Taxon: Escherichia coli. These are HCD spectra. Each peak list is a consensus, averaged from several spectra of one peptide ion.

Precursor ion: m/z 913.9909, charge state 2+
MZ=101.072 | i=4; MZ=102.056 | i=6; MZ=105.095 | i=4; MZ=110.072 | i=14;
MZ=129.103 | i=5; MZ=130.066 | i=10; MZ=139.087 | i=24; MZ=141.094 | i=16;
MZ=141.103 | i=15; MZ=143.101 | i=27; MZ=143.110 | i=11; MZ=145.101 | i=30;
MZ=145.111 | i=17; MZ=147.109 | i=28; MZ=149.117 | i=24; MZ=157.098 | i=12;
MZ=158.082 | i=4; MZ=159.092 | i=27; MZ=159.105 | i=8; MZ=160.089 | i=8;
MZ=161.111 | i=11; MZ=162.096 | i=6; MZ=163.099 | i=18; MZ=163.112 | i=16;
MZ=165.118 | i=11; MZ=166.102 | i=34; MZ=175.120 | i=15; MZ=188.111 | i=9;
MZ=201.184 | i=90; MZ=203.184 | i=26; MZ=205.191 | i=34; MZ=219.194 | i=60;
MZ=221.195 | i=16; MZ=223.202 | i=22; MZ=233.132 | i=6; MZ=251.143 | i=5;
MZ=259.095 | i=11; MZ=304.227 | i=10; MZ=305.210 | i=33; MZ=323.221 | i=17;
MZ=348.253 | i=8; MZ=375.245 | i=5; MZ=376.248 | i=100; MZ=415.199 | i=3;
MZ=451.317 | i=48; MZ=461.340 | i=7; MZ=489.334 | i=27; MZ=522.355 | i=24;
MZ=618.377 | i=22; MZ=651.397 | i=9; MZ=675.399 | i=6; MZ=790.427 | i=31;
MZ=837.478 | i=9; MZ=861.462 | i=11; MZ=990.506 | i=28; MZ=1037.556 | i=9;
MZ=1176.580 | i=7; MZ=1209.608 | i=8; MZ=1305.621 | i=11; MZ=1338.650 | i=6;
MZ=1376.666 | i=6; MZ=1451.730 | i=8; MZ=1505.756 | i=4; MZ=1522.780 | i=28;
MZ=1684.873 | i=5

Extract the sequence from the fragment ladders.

The precursor ion (m/z 913.9909, charge 2+) has a neutral mass of 1825.967 Da.

Reading from the C-terminal end, the y series starts at water plus a proton (19.018):
y1 451.317: +432.299 = K(+304.21)
y2 522.355: +71.038 = A
y3 651.397: +129.042 = E
y4 837.478: +186.081 = W
y6 1037.556: +200.078 = tentatively A + E, or C + P, order unknown
y8 1209.608: +172.052 = tentatively D + G, order unknown
y9 1338.650: +129.042 = E
y10 1451.730: +113.080 = L/I
From the final y ion to the full peptide (MH+): 375.24 = A with the terminal +304.21

Reading the b ions from the N-terminus, with a proton (1.007) as the start:
b1 376.248: +375.241 = A with the terminal +304.21
b2 489.334: +113.086 = L/I
b3 618.377: +129.043 = E
b4 675.399: +57.022 = G
b5 790.427: +115.028 = D
b6 861.462: +71.035 = A
b7 990.506: +129.044 = E
b8 1176.580: +186.074 = W
b9 1305.621: +129.041 = E
b10 1376.666: +71.045 = A
Subtract the last b ion from the whole peptide (MH+, less water): 432.30 = K(+304.21)

Spectrum assigned to [iTRAQ8plex]-ALEGDAEWEAK[iTRAQ8plex] (calc. 1825.967 Da). The steps do not tell L from I, so the letters chosen there are not shown by the ladders.

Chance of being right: 99%
Explained peaks:
m/z 102.06: Imm-E
m/z 159.09: Imm-W
m/z 305.21: whole tag
m/z 348.25: a1
m/z 376.25: b1
m/z 451.32: y1
m/z 461.34: a2
m/z 489.33: b2
m/z 522.36: y2
m/z 618.38: b3
m/z 651.40: y3
m/z 675.40: b4
m/z 790.43: b5
m/z 837.48: y4
m/z 861.46: b6
m/z 990.51: b7
m/z 1037.56: y6
m/z 1176.58: b8
m/z 1209.61: y8
m/z 1305.62: b9
m/z 1338.65: y9
m/z 1376.67: b10
m/z 1451.73: y10